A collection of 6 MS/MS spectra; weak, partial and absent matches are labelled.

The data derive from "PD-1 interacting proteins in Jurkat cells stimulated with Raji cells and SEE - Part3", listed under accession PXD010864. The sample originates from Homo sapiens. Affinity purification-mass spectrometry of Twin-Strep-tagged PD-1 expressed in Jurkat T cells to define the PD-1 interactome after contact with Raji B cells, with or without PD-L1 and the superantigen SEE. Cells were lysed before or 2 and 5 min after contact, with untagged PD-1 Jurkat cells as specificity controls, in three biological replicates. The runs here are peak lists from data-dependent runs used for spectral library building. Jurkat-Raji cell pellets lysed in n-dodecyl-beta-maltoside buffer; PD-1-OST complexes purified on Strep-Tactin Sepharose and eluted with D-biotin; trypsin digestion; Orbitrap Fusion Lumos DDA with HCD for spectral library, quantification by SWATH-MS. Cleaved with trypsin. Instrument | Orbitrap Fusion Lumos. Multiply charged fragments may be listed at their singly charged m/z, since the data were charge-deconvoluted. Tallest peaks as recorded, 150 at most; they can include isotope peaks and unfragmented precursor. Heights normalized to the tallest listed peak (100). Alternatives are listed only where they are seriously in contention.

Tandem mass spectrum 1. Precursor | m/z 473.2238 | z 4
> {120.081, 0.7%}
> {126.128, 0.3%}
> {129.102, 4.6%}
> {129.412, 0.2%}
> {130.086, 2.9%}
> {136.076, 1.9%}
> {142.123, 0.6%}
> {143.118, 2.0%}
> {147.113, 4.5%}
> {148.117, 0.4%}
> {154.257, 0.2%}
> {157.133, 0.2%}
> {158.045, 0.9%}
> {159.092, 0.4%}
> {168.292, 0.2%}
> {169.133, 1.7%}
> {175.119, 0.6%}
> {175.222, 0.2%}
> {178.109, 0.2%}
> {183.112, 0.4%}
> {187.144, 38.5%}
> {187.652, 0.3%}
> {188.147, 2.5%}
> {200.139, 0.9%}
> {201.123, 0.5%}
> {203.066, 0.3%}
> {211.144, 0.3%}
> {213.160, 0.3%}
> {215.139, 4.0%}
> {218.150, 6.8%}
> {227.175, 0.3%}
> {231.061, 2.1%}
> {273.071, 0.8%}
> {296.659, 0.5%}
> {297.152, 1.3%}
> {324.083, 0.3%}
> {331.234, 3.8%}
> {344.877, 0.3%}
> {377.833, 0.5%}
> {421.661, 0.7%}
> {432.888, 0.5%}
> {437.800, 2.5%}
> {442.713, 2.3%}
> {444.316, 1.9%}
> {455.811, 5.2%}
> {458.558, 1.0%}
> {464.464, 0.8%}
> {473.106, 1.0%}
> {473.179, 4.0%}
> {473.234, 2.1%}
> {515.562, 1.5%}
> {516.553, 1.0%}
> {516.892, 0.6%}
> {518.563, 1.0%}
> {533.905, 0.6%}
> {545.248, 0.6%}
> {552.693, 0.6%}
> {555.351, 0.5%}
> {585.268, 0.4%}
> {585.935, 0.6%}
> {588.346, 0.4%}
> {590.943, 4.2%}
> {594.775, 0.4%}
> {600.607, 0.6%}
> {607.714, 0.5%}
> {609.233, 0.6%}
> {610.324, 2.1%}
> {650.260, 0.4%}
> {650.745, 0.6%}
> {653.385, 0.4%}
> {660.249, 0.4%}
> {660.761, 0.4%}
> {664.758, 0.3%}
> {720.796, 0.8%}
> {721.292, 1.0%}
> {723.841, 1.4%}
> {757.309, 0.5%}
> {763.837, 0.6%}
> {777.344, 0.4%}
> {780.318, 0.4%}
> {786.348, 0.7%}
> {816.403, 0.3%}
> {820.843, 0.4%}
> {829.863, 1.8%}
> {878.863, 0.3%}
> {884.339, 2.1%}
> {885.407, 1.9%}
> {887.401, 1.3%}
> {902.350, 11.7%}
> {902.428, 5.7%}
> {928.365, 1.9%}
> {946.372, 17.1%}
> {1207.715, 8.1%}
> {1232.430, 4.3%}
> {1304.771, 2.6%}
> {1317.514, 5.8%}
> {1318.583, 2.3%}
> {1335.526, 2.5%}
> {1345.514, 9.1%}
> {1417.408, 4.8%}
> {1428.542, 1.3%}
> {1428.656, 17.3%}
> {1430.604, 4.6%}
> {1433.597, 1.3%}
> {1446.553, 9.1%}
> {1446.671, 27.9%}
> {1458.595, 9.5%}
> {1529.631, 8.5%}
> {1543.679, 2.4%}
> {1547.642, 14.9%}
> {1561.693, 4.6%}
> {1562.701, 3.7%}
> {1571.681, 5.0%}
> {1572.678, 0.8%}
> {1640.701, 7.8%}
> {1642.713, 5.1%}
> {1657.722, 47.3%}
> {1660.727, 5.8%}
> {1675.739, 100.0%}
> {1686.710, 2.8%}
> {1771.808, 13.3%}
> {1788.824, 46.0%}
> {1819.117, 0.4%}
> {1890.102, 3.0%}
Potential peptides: {"TLNDMRQEYEQLIAK, carrying a calcium ion in place of two protons (+37.947 Da) at an undetermined site": "very likely, 90%"}
Organism: Homo sapiens; Measured neutral mass: 1888.866 Da
Ion assignments: 129.102 -> y(1)-H2O+, 130.086 -> y(1)-NH3+, 136.076 -> imm. Y, 147.113 -> y(1)+, 148.117 -> y(1)+ isotope, 187.144 -> a(2)+, 188.147 -> a(2)+ isotope, 200.139 -> y(2)-H2O+, 201.123 -> y(2)-NH3+, 215.139 -> b(2)+, 218.150 -> y(2)+, 227.175 -> int. LI, 331.234 -> y(3)+, 442.713 -> y(7)-H2O++, 444.316 -> y(4)+, 545.248 -> int. MRQE, 555.351 -> y(5)-NH3+, 650.745 -> b(10)-H2O++, 723.841 -> y(11)++, 829.863 -> y(13)-NH3++, 885.407 -> y(7)-NH3+, 902.428 -> y(7)+, 1428.542 -> b(11)-H2O+, 1428.656 -> y(11)-H2O+, 1446.553 -> b(11)+, 1446.671 -> y(11)+, 1543.679 -> y(12)-H2O+, 1561.693 -> y(12)+, 1562.701 -> y(12)+ isotope, 1657.722 -> y(13)-H2O+, 1675.739 -> y(13)+, 1771.808 -> y(14)-NH3+, 1788.824 -> y(14)+

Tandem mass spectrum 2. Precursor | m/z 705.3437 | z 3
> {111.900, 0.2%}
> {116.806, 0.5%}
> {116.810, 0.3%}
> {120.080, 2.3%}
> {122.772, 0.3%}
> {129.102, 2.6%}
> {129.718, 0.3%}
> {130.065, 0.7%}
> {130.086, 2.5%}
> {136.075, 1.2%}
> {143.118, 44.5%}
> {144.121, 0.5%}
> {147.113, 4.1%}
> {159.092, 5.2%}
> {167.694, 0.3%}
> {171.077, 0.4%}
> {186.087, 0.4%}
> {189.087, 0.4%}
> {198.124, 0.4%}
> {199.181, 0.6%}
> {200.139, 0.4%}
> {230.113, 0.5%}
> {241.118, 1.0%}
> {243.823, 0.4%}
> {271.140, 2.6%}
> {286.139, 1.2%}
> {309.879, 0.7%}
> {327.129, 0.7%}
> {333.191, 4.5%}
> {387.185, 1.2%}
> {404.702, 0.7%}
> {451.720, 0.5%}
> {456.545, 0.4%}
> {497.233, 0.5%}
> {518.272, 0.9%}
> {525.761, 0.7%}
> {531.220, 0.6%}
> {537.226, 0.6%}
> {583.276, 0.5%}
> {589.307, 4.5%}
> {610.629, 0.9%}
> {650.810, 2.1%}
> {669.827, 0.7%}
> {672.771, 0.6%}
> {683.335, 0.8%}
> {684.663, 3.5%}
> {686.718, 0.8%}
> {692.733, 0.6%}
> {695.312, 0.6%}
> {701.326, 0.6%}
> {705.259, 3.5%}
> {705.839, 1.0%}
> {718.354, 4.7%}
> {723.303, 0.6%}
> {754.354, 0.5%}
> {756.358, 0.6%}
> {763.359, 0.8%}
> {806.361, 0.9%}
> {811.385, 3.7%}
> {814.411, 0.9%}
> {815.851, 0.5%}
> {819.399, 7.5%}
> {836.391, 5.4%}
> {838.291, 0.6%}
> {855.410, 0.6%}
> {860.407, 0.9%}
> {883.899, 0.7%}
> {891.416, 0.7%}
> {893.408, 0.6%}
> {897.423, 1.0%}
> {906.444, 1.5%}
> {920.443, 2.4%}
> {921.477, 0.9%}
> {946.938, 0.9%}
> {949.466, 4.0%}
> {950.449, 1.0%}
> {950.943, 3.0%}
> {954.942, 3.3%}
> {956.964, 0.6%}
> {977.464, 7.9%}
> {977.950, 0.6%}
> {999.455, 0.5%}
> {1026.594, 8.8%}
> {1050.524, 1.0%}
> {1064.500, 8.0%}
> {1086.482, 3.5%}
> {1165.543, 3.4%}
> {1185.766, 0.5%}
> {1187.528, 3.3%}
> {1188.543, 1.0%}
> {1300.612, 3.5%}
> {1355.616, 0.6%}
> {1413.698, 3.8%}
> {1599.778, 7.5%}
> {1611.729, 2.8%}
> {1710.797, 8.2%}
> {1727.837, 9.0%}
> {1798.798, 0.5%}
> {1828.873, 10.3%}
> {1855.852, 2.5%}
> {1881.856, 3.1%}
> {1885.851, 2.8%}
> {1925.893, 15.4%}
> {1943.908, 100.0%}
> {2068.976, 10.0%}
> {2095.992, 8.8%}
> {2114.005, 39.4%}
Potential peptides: {"TPSPSFGGFVSTLSEAS[Formyl]MRK": "long shot, 20%", "TPSPSFGGFVSTLS[Formyl]EASMRK": "long shot, 20%"}
These differ only in where the modification sits.
Measured neutral mass: 2113.009 Da
Ion assignments (top candidate): 120.080 -> imm. F, 129.102 -> y(1)-H2O+, 130.086 -> y(1)-NH3+, 147.113 -> y(1)+, 286.139 -> b(3)+, 525.761 -> y(9)++, 683.335 -> y(12)-H2O++, 836.391 -> y(7)+, 906.444 -> y(17)-NH3++, 949.466 -> y(8)+, 977.464 -> b(10)+, 1050.524 -> y(9)+, 1064.500 -> b(11)+, 1165.543 -> b(12)+, 1828.873 -> y(17)+, 2114.005 -> precursor+

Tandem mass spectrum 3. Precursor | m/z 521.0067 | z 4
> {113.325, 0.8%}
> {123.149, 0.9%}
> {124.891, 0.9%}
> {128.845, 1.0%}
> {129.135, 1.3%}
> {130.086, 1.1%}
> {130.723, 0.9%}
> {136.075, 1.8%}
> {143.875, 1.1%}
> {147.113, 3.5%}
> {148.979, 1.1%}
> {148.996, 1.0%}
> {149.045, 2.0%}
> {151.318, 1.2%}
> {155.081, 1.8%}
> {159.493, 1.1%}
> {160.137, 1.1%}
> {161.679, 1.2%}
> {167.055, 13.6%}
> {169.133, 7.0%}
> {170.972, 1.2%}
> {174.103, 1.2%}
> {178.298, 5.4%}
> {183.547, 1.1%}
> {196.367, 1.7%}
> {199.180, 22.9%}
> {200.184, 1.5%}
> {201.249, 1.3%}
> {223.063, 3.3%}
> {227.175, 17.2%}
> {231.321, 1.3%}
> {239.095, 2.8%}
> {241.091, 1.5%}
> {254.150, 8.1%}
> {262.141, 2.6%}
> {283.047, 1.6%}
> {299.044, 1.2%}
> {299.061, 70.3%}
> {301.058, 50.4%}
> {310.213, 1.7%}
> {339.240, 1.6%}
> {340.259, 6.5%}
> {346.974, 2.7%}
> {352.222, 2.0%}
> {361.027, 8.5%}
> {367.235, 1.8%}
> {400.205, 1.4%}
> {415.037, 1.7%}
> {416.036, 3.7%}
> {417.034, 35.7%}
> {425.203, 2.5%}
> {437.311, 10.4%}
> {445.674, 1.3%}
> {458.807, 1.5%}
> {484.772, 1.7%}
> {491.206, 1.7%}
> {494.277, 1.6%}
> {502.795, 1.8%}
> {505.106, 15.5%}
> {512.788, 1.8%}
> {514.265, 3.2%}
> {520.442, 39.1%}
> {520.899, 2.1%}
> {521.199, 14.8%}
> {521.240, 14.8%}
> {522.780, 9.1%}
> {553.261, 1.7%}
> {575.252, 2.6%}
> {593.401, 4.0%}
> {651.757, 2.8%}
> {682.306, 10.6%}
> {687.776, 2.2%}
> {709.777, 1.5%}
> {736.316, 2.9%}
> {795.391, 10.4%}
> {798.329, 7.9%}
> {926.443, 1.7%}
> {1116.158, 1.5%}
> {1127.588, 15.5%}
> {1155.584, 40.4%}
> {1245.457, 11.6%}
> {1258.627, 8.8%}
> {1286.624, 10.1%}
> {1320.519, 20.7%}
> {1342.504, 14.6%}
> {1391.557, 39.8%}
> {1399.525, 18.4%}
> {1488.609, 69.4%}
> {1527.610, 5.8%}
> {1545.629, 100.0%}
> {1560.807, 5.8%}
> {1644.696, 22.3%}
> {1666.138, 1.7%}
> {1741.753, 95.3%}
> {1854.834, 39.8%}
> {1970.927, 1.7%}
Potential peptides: no peptide assigned
Measured neutral mass: 2079.998 Da

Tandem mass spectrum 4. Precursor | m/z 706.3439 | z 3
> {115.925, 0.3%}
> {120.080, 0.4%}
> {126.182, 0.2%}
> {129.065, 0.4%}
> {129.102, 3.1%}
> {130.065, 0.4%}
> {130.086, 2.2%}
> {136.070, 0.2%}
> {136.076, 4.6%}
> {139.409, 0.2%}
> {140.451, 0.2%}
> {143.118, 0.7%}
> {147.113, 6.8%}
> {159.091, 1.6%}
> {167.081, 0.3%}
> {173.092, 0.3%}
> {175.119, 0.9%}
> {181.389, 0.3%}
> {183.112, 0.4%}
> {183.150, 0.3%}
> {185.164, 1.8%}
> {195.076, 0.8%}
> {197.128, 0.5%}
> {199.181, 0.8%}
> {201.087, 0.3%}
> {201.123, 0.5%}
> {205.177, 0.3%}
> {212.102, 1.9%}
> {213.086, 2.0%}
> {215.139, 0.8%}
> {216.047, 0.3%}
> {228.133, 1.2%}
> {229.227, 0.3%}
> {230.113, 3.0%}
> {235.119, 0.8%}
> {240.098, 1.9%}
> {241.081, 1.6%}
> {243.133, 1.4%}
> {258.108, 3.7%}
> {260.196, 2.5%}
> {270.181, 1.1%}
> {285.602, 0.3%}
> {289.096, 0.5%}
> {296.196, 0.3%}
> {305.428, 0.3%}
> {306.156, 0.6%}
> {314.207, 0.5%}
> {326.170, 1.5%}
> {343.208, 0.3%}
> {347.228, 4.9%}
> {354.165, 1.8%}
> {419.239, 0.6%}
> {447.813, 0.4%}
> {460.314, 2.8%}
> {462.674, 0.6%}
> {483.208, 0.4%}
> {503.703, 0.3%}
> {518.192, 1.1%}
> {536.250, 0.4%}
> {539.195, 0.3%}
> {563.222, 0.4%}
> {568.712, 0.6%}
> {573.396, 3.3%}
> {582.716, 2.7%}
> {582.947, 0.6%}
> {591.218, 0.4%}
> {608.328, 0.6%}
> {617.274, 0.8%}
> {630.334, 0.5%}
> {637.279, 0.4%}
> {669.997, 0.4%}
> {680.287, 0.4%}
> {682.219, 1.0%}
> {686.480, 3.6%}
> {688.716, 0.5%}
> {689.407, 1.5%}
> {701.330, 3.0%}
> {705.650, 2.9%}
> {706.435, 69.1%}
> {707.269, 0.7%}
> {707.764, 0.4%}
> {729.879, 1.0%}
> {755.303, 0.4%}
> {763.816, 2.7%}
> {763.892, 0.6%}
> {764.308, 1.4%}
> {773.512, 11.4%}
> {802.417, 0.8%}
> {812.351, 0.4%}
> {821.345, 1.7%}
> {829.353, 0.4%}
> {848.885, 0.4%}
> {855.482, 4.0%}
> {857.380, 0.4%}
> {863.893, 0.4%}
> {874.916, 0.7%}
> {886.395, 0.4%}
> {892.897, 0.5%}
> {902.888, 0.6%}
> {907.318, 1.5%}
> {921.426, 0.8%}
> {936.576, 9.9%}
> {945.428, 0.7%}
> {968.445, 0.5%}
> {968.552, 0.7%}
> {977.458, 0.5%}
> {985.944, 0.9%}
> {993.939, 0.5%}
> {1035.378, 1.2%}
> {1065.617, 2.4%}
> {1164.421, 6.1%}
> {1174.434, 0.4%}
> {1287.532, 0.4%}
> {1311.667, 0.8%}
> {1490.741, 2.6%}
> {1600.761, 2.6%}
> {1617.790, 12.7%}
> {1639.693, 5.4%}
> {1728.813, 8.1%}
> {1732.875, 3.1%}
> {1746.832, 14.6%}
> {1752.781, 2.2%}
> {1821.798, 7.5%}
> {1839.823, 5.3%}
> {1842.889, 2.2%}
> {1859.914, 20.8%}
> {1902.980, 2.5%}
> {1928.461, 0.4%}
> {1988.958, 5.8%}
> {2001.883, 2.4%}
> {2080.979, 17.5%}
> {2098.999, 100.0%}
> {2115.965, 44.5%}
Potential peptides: {"QEIEC[Carbamidomethyl]QNQEYSLLLSIK plus a sodium ion in place of a proton (+21.982 Da), site not determined": "very likely, 90%"}
Organism: Homo sapiens; Measured neutral mass: 2116.010 Da
Ion assignments: 129.102 -> y(1)-H2O+, 130.086 -> y(1)-NH3+, 136.076 -> imm. Y, 147.113 -> y(1)+, 183.112 -> int. SL-H2O, 201.123 -> int. SL, 215.139 -> int. EI-CO, 230.113 -> a(2)+, 240.098 -> b(2)-H2O+, 241.081 -> b(2)-NH3+, 243.133 -> int. EI, 258.108 -> b(2)+, 260.196 -> y(2)+, 289.096 -> int. C[Carbamidomethyl]Q, 296.196 -> int. SLL-H2O, 314.207 -> int. SLL, 347.228 -> y(3)+, 354.165 -> b(3)-NH3+, 460.314 -> y(4)+, 483.208 -> b(4)-NH3+, 573.396 -> y(5)+, 582.947 -> y(14)+++, 608.328 -> y(10)++, 686.480 -> y(6)+, 773.512 -> y(7)+, 936.576 -> y(8)+, 1164.421 -> b(9)-NH3+, 1600.761 -> y(13)-NH3+, 1617.790 -> y(13)+, 1639.693 -> b(13)-H2O+, 1728.813 -> y(14)-H2O+, 1746.832 -> y(14)+, 1752.781 -> b(14)-H2O+, 1839.823 -> b(15)-H2O+, 1842.889 -> y(15)-NH3+, 1859.914 -> y(15)+, 1988.958 -> y(16)+

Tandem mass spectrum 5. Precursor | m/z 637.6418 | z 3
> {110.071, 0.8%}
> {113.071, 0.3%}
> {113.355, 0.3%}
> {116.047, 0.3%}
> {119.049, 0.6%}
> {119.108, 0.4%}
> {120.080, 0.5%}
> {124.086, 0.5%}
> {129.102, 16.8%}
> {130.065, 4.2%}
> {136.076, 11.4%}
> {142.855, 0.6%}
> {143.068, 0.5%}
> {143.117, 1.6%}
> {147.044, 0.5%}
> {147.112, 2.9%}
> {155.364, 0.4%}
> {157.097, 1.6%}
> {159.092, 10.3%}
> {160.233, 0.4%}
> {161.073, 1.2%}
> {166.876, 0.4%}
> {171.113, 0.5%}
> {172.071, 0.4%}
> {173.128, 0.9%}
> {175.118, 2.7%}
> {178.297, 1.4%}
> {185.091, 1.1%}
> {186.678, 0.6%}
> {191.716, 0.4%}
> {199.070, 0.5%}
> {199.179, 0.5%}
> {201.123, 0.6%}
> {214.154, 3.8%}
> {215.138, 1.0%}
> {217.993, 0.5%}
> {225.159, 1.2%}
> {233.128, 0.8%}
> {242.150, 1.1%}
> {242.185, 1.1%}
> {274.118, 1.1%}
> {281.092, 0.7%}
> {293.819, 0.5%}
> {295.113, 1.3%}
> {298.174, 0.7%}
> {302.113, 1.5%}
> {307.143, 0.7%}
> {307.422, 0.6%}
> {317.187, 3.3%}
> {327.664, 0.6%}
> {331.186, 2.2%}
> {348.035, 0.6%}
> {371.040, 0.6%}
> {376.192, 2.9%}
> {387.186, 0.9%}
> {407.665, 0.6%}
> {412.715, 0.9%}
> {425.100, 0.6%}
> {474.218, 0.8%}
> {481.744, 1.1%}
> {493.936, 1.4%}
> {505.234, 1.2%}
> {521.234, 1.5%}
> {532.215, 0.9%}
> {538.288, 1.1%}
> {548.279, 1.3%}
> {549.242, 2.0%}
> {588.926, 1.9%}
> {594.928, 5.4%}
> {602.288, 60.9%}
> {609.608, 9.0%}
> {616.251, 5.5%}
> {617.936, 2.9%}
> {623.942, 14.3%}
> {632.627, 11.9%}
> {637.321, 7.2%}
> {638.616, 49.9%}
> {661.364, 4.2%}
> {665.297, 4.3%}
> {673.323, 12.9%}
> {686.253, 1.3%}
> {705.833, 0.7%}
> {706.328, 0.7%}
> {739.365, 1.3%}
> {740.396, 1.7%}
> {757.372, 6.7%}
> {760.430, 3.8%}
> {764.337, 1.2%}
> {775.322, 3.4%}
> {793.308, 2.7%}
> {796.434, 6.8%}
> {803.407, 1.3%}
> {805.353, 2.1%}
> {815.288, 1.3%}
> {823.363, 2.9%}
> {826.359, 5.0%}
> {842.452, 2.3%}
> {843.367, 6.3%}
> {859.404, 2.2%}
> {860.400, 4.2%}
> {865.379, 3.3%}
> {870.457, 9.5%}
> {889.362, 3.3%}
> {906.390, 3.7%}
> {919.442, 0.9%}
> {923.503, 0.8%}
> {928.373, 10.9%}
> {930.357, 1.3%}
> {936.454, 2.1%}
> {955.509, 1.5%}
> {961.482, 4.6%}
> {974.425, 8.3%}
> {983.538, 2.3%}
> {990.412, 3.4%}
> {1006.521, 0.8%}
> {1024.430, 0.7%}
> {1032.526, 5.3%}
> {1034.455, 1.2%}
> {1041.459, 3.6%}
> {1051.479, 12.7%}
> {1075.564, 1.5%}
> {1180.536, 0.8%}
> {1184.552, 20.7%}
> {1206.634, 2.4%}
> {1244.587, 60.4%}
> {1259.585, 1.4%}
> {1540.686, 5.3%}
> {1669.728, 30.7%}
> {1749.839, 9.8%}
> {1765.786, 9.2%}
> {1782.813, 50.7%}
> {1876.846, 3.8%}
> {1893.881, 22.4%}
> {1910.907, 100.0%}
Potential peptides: {"KLEEEQIILEDQNC[Carbamidomethyl]K and a sodium ion in place of a proton (+21.982 Da), position not fixed by the fragments": "very likely, 90%"}
Organism: Homo sapiens; Measured neutral mass: 1909.904 Da
Ion assignments: 129.102 -> y(1)-H2O+, 147.112 -> y(1)+, 225.159 -> b(2)-NH3+, 242.185 -> b(2)+, 307.143 -> y(2)+, 521.234 -> y(8)++, 532.215 -> y(4)-NH3+, 549.242 -> y(4)+, 673.323 -> b(11)-NH3++, 686.253 -> y(5)+, 706.328 -> y(11)++, 739.365 -> b(6)-H2O+, 757.372 -> b(6)+, 815.288 -> y(6)+, 826.359 -> y(13)-H2O++, 870.457 -> b(7)+, 928.373 -> y(7)+, 983.538 -> b(8)+, 1024.430 -> y(8)-NH3+, 1041.459 -> y(8)+, 1540.686 -> y(12)+, 1669.728 -> y(13)+, 1765.786 -> y(14)-NH3+, 1782.813 -> y(14)+, 1910.907 -> precursor+

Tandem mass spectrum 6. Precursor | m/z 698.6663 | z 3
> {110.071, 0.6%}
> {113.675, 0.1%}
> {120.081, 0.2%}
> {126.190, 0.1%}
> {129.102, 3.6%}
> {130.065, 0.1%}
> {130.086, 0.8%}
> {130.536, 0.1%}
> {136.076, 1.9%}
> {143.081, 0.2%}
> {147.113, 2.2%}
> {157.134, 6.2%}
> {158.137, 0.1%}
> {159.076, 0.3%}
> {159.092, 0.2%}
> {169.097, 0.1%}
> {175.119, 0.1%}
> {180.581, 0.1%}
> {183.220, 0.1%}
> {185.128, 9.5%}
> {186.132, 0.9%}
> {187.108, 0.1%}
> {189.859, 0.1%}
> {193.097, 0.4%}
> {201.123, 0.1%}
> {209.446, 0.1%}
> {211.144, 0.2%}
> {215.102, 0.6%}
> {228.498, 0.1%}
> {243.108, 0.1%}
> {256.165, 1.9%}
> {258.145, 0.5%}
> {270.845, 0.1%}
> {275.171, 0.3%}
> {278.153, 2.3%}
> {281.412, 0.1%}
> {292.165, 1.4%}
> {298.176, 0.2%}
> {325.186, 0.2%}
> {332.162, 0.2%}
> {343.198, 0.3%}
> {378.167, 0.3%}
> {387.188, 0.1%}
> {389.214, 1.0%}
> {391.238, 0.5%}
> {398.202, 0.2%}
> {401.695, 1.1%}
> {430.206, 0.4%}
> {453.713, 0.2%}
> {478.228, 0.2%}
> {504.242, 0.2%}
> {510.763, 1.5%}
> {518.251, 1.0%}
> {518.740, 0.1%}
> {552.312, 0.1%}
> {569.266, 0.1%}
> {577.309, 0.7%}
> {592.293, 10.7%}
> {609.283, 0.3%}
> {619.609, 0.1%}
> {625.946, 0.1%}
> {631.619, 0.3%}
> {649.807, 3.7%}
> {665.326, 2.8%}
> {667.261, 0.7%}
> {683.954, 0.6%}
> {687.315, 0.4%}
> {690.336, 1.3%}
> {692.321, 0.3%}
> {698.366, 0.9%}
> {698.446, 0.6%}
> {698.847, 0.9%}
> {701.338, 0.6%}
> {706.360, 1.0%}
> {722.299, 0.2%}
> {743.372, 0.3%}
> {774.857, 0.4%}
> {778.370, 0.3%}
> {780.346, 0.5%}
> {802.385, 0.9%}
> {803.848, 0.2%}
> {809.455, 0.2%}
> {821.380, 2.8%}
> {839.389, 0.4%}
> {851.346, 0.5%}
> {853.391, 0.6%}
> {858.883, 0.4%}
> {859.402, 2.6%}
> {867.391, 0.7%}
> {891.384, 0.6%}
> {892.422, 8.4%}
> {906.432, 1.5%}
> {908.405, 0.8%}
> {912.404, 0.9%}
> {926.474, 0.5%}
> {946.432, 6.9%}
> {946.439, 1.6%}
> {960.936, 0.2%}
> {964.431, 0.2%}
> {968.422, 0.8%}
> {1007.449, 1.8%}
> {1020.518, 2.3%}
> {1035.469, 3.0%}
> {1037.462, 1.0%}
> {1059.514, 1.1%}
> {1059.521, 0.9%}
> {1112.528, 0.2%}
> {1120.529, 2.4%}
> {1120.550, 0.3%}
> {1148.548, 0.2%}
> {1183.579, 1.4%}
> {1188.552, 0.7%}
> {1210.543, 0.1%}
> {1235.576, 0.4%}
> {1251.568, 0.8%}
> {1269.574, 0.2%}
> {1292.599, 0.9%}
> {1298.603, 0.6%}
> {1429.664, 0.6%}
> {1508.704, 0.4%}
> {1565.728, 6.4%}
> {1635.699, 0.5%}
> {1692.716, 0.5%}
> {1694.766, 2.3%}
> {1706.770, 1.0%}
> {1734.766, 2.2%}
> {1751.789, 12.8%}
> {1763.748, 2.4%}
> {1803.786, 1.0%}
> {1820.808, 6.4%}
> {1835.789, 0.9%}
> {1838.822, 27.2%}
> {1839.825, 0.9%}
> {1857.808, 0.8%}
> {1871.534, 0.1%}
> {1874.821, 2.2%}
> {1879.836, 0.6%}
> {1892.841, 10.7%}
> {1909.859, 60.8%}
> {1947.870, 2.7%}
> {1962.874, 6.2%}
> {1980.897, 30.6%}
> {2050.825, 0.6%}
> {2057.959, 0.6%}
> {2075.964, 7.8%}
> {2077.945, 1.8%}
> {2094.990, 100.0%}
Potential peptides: {"LAASGEGGLQELSGHFENQK, carrying a sodium ion in place of a proton (+21.982 Da) at an undetermined site": "very likely, 90%"}
Organism: Homo sapiens; Measured neutral mass: 2092.977 Da
Ion assignments: 110.071 -> imm. H, 120.081 -> imm. F, 129.102 -> y(1)-H2O+, 130.086 -> y(1)-NH3+, 143.081 -> int. AA, 147.113 -> y(1)+, 157.134 -> a(2)+, 158.137 -> a(2)+ isotope, 159.076 -> int. AS, 185.128 -> b(2)+, 186.132 -> b(2)+ isotope, 201.123 -> int. LS, 243.108 -> int. NQ, 256.165 -> b(3)+, 258.145 -> y(2)-NH3+, 275.171 -> y(2)+, 325.186 -> b(4)-H2O+, 343.198 -> b(4)+, 387.188 -> int. ELSG, 389.214 -> y(3)+, 401.695 -> y(6)++, 430.206 -> y(7)++, 518.251 -> y(4)+, 649.807 -> y(11)-H2O++, 665.326 -> y(5)+, 778.370 -> b(9)+, 802.385 -> y(6)+, 853.391 -> b(17)++, 859.402 -> y(7)+, 867.391 -> y(16)-H2O++, 906.432 -> b(10)+, 946.432 -> y(18)-H2O++, 946.439 -> y(8)+, 1035.469 -> b(11)+, 1059.514 -> y(9)+, 1120.550 -> a(12)+, 1148.548 -> b(12)+, 1188.552 -> y(10)+, 1235.576 -> b(13)+, 1292.599 -> b(14)+, 1298.603 -> y(11)-H2O+, 1429.664 -> b(15)+, 1694.766 -> y(15)+, 1734.766 -> y(16)-NH3+, 1751.789 -> y(16)+, 1820.808 -> y(17)-H2O+, 1838.822 -> y(17)+, 1839.825 -> y(17)+ isotope, 1892.841 -> y(18)-NH3+, 1909.859 -> y(18)+, 1947.870 -> b(19)+, 1962.874 -> y(19)-H2O+, 1980.897 -> y(19)+